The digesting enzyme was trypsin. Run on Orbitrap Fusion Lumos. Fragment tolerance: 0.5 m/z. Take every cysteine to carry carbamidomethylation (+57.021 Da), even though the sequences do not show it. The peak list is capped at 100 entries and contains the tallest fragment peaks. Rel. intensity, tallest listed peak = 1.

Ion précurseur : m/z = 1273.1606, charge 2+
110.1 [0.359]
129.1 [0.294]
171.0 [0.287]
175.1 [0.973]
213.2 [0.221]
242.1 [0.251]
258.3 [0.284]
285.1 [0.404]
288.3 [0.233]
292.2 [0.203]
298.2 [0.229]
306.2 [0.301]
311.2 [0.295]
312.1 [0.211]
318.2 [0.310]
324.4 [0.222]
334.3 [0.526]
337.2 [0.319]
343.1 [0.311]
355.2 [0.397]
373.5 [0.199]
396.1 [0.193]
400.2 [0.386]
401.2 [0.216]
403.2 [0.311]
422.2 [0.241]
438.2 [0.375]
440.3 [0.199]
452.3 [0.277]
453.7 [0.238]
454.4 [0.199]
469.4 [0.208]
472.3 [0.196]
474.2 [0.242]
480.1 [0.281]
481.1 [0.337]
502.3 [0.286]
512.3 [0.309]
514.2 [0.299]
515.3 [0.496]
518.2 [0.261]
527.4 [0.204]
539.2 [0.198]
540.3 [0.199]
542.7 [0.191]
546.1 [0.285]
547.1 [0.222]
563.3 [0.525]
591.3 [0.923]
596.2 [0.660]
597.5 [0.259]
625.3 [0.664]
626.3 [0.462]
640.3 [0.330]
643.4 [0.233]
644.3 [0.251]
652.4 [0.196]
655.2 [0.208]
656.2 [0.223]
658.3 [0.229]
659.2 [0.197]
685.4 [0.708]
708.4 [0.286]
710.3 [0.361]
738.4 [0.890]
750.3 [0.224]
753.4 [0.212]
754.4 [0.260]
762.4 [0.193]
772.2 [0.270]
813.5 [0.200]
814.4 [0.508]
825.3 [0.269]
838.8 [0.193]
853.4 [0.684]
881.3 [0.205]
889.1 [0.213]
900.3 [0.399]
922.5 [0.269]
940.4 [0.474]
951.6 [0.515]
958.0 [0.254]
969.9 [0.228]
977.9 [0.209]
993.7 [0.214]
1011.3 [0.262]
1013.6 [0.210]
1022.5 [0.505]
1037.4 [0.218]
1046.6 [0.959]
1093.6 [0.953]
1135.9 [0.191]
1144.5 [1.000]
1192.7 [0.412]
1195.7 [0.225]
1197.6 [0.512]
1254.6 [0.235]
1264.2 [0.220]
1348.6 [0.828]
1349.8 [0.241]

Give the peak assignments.
| m/z | ion |
|---|---|
| 175.1 | y1 |
| 1046.6 | y20^2+ |
| 1093.6 | y10 |
| 591.3 | b6 |
| 738.4 | b7 |
| 1348.6 | y13 |
| 685.4 | y6 |
| 853.4 | b8 |
| 951.6 | y8 |
| 1197.6 | b12 |
| 814.4 | y7 |
| 1022.5 | y9 |
| 515.3 | y4 |
| 940.4 | b9 |
| 1192.7 | y11 |
| 355.2 | b4 |
| 110.1 | imm(H) |
| 337.2 | b4-H2O |
| 129.1 | a2 |
| 258.3 | b3 |
| 922.5 | b9-H2O |
| 1349.8 | y13 13C |
| 1254.6 | b13 |
| 288.3 | y2 |
| 1264.2 | parent-H2O^2+ |
| 454.4 | b5 |

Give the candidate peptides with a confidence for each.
{"GVTPVHFDSAADGVVAAHEAVNLLR": "99%"}

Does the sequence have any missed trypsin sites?
There are none.